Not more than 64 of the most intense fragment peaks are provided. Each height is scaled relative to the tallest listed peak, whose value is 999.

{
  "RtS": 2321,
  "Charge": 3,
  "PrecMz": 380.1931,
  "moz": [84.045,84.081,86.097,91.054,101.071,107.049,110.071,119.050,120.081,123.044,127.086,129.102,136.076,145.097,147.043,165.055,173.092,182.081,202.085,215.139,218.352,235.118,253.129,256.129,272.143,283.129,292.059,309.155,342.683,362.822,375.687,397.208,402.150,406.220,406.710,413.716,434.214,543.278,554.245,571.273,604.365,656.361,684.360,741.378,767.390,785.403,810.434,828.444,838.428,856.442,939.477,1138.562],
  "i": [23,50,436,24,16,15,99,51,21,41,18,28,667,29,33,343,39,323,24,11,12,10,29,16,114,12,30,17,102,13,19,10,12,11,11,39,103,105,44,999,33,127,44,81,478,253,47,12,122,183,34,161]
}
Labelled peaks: y1 +Y (182.081); y2 +T (283.129); b3 +RYN (434.214); b4 +H (571.273); b5 +I (684.360); b5 2+ (342.683); b6 +T (785.403); b7 +A (856.442); b4-NH3 (554.245); b6-H2O (767.390); b7-H2O (838.428); b8-H2O (939.477); a3 (406.220); a4 (543.278); a5 (656.361); a7 (828.444); precursor (1138.562); internal TA-CO (145.097); internal TA (173.092); internal IT (215.139); immonium L/I (86.097); immonium H (110.071); immonium Y (136.076)
Top candidate: RYNHITATY, probability 0.99
Modified residues: none
Calculated mass: 1137.5567 Da
Precursor error: +0.7 ppm
Explained intensity: 79%
Taxon: Homo sapiens

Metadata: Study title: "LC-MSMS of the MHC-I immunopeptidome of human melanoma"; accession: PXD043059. organism=Homo sapiens. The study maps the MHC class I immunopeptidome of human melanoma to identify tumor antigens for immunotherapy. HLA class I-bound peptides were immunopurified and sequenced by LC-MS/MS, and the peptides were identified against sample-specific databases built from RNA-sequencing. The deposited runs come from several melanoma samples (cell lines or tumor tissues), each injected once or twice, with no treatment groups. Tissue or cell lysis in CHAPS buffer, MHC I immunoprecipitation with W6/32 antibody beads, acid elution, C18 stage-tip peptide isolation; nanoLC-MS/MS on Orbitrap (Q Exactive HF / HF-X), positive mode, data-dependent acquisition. Recorded for this sample: extract: MHC class I immunoprecipitated peptides. Was there a digestion step? No, the peptides were measured without protease treatment.